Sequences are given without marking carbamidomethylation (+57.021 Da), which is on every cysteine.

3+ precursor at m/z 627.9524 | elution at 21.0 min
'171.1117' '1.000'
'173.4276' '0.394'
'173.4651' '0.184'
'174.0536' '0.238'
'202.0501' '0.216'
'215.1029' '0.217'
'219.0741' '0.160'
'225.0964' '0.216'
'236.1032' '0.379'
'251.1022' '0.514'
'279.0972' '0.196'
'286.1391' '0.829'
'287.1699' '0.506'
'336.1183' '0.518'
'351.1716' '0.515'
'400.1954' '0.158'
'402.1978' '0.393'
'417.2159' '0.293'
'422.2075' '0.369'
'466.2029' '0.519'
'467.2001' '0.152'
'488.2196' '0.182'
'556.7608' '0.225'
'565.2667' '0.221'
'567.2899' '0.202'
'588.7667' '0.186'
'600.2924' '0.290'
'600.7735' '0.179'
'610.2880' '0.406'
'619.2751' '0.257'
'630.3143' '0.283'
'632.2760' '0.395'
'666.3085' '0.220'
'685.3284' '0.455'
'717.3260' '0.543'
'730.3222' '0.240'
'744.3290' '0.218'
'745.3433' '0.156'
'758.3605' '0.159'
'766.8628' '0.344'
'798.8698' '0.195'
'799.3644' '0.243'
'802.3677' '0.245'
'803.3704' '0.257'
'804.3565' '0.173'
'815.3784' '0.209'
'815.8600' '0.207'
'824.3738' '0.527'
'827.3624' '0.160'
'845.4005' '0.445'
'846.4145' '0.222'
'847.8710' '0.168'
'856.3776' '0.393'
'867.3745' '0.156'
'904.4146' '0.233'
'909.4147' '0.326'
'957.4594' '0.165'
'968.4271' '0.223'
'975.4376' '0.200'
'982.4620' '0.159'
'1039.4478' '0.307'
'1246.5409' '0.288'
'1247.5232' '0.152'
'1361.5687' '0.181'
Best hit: AVDYGLSHATHTYN(deam)GM(ox)K, firm
Elemental formula: C81H120N22O28S; Precursor mass error: -0.5 ppm; Intensity explained: 46%; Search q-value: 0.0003; Protein: N-acetylglucosamine-6-phosphate deacetylase (nagA, D5RCG4); Location: 210-226; Protein's organism: Fusobacterium nucleatum; Precursor neutral mass: 1880.835 Da; Residues whose order the peaks leave open: A1-V2, G5-L6, T12-Y13, G15-K17
Explained peaks: y3 = 351.1716, y4 = 466.2029, y6 = 730.3222, y7 = 867.3745, y8 = 968.4271, y9 = 1039.4478, y10^2 = 588.7667, y11^2 = 632.2760, y13^2 = 717.3260, y14^2 = 798.8698, y15^2 = 856.3776, b2 = 171.1117, b3 = 286.1391, b8^2 = 422.2075, y5-64 = 565.2667, y7-64 = 803.3704, y10-64^2 = 556.7608, y11-17 = 1246.5409, y13-64^2 = 685.3284, y14-64^2 = 766.8628, y15-64^2 = 824.3738, y15-17^2 = 847.8710, b5-18 = 488.2196, y14^2 13C = 799.3644

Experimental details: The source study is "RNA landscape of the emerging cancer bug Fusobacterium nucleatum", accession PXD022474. Organism of origin: Fusobacterium nucleatum subsp. nucleatum ATCC 23726. Sample details: strain: ATCC 23726. The peptides come from proteins digested with trypsin. The mass spectrometer used was Orbitrap Fusion, with HCD as the fragmentation method.